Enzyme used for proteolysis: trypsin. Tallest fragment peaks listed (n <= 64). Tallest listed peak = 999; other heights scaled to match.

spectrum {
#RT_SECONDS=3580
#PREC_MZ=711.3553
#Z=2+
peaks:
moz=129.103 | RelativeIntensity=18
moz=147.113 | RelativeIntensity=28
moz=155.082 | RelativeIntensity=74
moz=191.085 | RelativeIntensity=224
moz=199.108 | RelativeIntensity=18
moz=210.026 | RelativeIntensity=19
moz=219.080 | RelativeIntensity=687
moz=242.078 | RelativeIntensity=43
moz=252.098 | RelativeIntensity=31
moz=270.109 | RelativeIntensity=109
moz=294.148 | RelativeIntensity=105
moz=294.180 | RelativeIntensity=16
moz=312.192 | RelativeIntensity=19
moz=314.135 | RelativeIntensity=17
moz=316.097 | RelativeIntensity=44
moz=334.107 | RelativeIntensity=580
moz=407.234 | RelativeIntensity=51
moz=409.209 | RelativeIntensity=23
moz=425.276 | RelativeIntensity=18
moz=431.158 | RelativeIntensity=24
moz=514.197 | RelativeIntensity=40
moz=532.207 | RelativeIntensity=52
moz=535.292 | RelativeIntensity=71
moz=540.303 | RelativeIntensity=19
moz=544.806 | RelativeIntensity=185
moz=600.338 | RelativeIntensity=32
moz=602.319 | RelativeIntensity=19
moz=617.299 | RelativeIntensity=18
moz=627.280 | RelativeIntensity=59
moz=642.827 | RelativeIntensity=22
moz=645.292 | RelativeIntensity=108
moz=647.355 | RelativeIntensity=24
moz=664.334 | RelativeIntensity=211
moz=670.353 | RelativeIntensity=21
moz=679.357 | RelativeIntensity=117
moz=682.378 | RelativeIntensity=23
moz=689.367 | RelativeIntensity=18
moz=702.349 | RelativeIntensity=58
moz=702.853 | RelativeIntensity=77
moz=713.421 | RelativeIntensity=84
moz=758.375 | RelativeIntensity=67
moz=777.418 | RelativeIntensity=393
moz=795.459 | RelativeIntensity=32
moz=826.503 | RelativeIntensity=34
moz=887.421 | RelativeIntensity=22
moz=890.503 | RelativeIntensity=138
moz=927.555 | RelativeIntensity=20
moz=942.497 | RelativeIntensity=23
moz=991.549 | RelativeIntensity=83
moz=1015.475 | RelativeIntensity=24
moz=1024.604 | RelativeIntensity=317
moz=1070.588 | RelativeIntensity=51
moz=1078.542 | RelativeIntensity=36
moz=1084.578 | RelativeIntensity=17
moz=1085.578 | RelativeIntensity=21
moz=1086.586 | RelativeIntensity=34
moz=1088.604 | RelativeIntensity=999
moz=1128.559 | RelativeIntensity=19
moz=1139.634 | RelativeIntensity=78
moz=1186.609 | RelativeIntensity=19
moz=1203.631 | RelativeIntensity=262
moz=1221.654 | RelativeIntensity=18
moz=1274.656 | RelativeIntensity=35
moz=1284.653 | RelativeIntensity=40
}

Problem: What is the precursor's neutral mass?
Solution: Result 1420.696 Da; calc: (m/z − 1.00728) × 2.

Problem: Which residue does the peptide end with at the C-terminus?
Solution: The residue is lysine (K).

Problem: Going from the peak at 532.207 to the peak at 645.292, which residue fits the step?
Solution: The two peaks differ by 113.085; this matches leucine or isoleucine (L/I), residue mass 113.084.

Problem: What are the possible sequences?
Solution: M[+15.9949]ADPTIIEQIM[+15.9949]K 0.99

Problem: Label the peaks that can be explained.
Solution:
129.103 y(1)-H2O
147.113 y(1)
155.082 b(2)-CH4SO
191.085 a(2)
199.108 PT internal
219.080 b(2)
270.109 b(3)-CH4SO
294.148 y(2)
294.180 PTI-H2O internal
312.192 PTI internal
314.135 DPT internal
316.097 b(3)-H2O
334.107 b(3)
407.234 y(3)
425.276 PTII internal
431.158 b(4)
514.197 b(5)-H2O
532.207 b(5)
535.292 y(4)
544.806 y(9)++
600.338 y(5)-CH4SO
602.319 y(10)++
617.299 a(6)
627.280 b(6)-H2O
645.292 b(6)
664.334 y(5)
679.357 prec-CH4SO++
682.378 PTIIEQ internal
702.349 prec-H2O++
702.853 prec-H2O++ iso1
713.421 y(6)-CH4SO
758.375 b(7)
777.418 y(6)
826.503 y(7)-CH4SO
887.421 b(8)
890.503 y(7)
927.555 y(8)-CH4SO
991.549 y(8)
1015.475 b(9)
1024.604 y(9)-CH4SO
1070.588 y(9)-H2O
1088.604 y(9)
1128.559 b(10)
1139.634 y(10)-CH4SO
1186.609 y(10)-NH3
1203.631 y(10)
1274.656 y(11)